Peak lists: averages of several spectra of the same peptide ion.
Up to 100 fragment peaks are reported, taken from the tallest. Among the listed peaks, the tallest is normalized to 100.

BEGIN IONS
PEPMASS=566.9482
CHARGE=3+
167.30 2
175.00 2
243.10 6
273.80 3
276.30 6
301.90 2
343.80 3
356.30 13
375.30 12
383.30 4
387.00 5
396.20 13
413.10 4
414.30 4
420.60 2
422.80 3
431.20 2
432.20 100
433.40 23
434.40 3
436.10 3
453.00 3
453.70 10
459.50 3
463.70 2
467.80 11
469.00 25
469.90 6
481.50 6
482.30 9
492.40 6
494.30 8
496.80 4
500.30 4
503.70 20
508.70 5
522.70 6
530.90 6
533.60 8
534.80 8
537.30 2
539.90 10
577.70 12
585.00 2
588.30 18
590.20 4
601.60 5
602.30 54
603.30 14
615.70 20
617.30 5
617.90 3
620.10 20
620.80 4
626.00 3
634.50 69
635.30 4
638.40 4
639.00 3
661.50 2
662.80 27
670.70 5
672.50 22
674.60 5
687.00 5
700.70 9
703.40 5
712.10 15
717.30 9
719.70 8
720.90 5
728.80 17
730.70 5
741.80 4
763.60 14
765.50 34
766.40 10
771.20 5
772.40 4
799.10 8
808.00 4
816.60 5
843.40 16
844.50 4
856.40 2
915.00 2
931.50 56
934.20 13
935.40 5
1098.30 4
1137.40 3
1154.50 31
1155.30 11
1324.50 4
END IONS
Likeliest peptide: NQILTM(+15.99)GC(+57.02)YGIGVTR, 0.99
Elemental formula: C71H119N21O23S2
What each peak is: {"y_4": 432.20, "b_11(2+)": 634.50, "y_6": 602.30, "y_7": 765.50, "b_10": 1154.50, "b_12(2+)": 662.80, "y_4 M+1": 433.40, "y_12(2+)": 672.50, "y_11(2+)": 615.70, "y_13(2+)": 728.80, "y_6 M+1": 603.30, "b_8": 934.20, "b_3": 356.30, "y_3": 375.30, "b_10(2+)": 577.70, "b_8(2+)": 467.80, "b_10 M+1": 1155.30, "y_7 M+1": 766.40, "b_6": 717.30, "y_2": 276.30, "b_2": 243.10, "y_4-18": 414.30, "y_7(2+)": 383.30, "b_12": 1324.50, "y_1": 175.00}

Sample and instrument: The sample originates from Escherichia coli. Tandem mass spectra were obtained by CID. Fragment m/z values are accurate only to about 0.5.